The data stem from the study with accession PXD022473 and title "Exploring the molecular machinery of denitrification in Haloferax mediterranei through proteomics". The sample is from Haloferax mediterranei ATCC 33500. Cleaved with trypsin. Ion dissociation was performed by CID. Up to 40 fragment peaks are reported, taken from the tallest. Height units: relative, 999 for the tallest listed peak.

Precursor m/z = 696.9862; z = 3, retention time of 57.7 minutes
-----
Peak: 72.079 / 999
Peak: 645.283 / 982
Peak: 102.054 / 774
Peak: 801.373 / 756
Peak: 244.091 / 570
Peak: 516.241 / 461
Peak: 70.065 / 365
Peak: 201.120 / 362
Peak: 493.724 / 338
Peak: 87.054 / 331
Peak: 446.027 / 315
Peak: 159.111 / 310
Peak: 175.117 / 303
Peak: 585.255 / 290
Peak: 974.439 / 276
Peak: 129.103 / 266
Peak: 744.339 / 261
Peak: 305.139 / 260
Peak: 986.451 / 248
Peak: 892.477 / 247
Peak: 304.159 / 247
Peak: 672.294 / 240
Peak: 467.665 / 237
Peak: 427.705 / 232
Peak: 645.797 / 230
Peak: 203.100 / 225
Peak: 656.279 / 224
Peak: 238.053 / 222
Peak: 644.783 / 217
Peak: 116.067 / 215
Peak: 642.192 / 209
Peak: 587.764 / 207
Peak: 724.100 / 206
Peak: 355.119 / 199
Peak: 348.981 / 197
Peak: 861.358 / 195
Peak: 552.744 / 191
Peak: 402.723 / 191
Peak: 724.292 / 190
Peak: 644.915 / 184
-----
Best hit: SPVTDTMEIENAGVEPDER
Est. probability: 99%
Other candidates: n/a
Formula: C85H137N23O36S | Share of listed intensity explained: 59% | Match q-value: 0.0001 | Protein: Dihydrolipoyl dehydrogenase (pdhD, I3R8Q9) | Residues: 279-297 | Protein's organism: Haloferax mediterranei | Observed mass: 2087.937 Da | Order taken from the database: S1-E8, N11-A12, P16-D17
Peak annotations: imm. P at 70.07; imm. V at 72.08; imm. N at 87.05; imm. E at 102.05; y1 at 175.12; internal-VT at 201.12; internal-EN at 244.09; y2 at 304.16; y8-H2O²⁺ at 427.71; y9²⁺ at 493.72; y4 at 516.24; y5 at 645.28; y6 at 744.34; y7 at 801.37; b8 at 861.36; b9 at 974.44; y9 at 986.45